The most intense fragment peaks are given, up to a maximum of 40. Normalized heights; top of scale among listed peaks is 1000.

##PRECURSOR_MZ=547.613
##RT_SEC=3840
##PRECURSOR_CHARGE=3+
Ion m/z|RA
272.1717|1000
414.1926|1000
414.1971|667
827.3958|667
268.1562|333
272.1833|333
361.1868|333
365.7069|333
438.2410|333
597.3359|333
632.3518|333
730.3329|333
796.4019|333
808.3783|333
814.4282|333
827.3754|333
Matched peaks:
  268.1562 y5-H3PO4++
  272.1717 y2
  414.1926 y7++
  438.2410 y4-H3PO4
  632.3518 y6-H3PO4
  730.3329 y6
  814.4282 b8
  827.3754 y7
Proposed sequence: TAAQSLELPPPPS[Phospho]PR
Assignment confidence: 90%
Calculated monoisotopic mass: 1639.7971 Da
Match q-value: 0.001
Precursor neutral mass: 1639.817 Da

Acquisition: The biological material was derived from Chlamydomonas reinhardtii. The proteins underwent trypsin digestion. MS/MS acquired on TripleTOF 5600.